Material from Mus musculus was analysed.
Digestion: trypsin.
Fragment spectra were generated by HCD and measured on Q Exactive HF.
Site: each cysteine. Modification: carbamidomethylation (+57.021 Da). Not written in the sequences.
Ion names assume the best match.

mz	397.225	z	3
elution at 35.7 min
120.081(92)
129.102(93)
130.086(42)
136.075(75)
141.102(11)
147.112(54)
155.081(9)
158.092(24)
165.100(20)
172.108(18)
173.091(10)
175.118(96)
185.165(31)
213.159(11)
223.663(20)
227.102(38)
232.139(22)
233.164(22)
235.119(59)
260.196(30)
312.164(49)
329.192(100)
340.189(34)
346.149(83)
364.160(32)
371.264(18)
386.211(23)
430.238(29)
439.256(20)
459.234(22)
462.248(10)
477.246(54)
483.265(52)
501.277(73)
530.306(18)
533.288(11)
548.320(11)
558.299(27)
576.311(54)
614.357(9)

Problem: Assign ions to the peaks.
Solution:
ion	m/z
y1 +R	175.118
y2 +G	232.139
y3 +P	329.192
y3++	165.100
y4 +T	430.238
y5 +A	501.277
y6 +I	614.357
b2 +HP	235.119
b3 +E	364.160
b4 +I	477.246
b5 +V	576.311
y1-NH3	158.092
y3-NH3	312.164
y5-H2O	483.265
b3-H2O	346.149
b4-H2O	459.234
b5-H2O	558.299
a5	548.320
PG internal	155.081
AT internal	173.091
IV-CO internal	185.165
IV internal	213.159
PE internal	227.102
PEIV internal	439.256

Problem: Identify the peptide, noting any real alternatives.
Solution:
#1 HPEIVIATPGR - 99%

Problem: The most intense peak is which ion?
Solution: Identity of m/z 329.192: y3 - the last 3 residues (PGR), charge 1+.

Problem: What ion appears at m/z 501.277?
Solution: m/z 501.277 is due to y5, that is, the last 5 residues (ATPGR), charge 1+.

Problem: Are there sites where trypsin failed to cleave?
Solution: No missed sites.